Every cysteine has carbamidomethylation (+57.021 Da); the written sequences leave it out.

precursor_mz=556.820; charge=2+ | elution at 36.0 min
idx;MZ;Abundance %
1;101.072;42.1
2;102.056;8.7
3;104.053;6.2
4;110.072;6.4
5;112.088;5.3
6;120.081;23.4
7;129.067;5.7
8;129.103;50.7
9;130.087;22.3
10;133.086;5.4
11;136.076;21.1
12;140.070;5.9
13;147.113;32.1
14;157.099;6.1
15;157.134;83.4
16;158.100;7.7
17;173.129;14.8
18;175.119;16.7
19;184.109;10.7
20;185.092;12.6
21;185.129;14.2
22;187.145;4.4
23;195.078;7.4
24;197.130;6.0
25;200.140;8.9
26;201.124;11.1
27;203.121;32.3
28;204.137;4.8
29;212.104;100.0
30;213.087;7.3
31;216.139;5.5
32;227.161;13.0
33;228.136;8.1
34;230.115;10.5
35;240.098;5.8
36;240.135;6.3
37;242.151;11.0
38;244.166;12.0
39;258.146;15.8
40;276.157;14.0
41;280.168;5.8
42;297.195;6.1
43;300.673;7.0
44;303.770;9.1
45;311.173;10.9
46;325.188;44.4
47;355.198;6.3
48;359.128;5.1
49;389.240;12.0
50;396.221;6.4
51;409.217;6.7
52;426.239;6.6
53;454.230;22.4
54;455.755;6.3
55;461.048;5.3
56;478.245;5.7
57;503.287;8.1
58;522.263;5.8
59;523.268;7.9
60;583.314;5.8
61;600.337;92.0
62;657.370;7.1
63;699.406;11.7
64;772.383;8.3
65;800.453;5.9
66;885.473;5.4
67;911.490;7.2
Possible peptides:
1. ALQTVPNIEK (99%)
Modifications: none
Elemental formula: C49H85N13O16
Share of listed intensity explained: 52%
Bond coverage: 8 of 9
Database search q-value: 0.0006
Protein match: Laminin subunit gamma-1 (LanB2, P15215)
Taxon: Drosophila melanogaster
Order not fixed by the main ion series: A1-L2
Assigned peaks: 101.072 (immonium Q); 102.056 (immonium E); 129.103 (y1-H2O); 130.087 (y1-NH3); 147.113 (y1); 157.134 (a2); 185.129 (b2); 258.146 (y2-H2O); 276.157 (y2); 300.673 (y5++); 311.173 (int VPN); 325.188 (int PNI); 389.240 (y3); 396.221 (b4-H2O); 426.239 (int QTVP); 454.230 (int PNIE); 455.755 (y8-H2O++); 503.287 (y4); 583.314 (y5-NH3); 600.337 (y5); 699.406 (y6); 800.453 (y7); 911.490 (y8-NH3)

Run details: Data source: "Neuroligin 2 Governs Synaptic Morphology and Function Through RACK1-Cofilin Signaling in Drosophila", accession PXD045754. This one is from Drosophila melanogaster. The study asks how Drosophila Neuroligin 2 (DNlg2) controls F-actin assembly at the neuromuscular junction. Mass spectrometry was used to find DNlg2-interacting proteins. One experiment used GFP-Trap pull-down of EGFP-tagged DNlg2 against a GFP-only control. The other used GST pull-downs of the extracellular and intracellular DNlg2 fragments incubated with adult fly head lysate. Sample details: extract: affinity pull-down. Digestion enzyme: trypsin. The peptide ions were fragmented by HCD; the mass spectrometer was Q Exactive.